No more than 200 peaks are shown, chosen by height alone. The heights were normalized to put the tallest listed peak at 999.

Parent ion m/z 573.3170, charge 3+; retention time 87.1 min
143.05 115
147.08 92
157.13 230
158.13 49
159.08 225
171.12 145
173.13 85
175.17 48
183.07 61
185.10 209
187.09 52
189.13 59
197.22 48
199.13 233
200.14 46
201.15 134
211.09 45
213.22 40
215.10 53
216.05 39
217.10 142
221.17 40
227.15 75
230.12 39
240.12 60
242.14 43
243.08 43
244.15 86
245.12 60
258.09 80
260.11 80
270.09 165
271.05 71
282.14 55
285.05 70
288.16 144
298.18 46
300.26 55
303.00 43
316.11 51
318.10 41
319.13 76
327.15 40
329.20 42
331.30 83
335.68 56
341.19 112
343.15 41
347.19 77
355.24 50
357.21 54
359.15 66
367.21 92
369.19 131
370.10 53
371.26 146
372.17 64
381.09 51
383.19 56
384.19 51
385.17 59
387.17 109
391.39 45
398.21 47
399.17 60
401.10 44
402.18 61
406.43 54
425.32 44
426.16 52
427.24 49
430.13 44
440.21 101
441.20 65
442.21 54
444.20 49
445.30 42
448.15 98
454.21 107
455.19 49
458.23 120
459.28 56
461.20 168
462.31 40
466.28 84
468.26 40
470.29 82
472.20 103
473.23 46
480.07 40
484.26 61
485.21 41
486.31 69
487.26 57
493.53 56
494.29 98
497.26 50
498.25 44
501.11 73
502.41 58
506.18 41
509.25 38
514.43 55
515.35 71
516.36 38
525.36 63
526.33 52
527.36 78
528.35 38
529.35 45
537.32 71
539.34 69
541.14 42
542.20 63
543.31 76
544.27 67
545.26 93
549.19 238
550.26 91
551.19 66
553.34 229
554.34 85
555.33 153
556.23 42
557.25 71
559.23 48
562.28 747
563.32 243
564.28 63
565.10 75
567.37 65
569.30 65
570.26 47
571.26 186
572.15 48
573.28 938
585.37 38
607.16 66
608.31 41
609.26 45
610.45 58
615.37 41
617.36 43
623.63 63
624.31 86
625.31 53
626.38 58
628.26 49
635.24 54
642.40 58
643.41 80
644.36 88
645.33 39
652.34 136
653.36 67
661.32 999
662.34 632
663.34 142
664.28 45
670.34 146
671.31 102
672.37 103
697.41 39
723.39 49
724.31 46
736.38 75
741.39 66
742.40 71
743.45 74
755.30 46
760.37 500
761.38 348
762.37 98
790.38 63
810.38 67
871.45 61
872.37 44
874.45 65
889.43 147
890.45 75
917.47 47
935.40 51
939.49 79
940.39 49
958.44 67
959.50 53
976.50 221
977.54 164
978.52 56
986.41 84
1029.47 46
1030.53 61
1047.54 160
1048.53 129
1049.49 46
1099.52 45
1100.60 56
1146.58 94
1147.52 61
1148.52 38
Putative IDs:
#1 LAWTVVASEVVTNSLK as its M+1 isotope 40%
Precursor neutral mass: 1716.929 Da (M+1 peak)
Marked peaks: y1 (147.08), a2 (157.13), imm. W (159.08), b2 (185.10), y2 (260.11), y6(2+) (331.30), y3 (347.19), b3 (371.26), b4-H2O (454.21), y4 (461.20), y4 isotope (462.31), b9-H2O(2+) (470.29), b4 (472.20), y5-NH3 (545.26), y5 (562.28), y5 isotope (563.32), b5 (571.26), b5 isotope (572.15), y6-NH3 (644.36), y6-NH3 isotope (645.33), b6-H2O (652.34), b6-H2O isotope (653.36), y6 (661.32), b6 (670.34), b7 (741.39), y7 (760.37), y8 (889.43), y8 isotope (890.45), y9 (976.50), y9 isotope (977.54), y10 (1047.54), y10 isotope (1048.53), y11 (1146.58), y11 isotope (1147.52)

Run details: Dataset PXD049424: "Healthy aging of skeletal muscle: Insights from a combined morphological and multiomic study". Origin (species): Homo sapiens. Conditions of this sample: material: skeletal muscle biopsy; clinical group: healthy (no neuromuscular disorder); extract: whole tissue protein lysate, tryptic digest. The peptides come from proteins digested with trypsin. Note that the data were acquired on Orbitrap Fusion Lumos with HCD fragmentation. Fragment masses are of low resolution, good to about 0.5 m/z.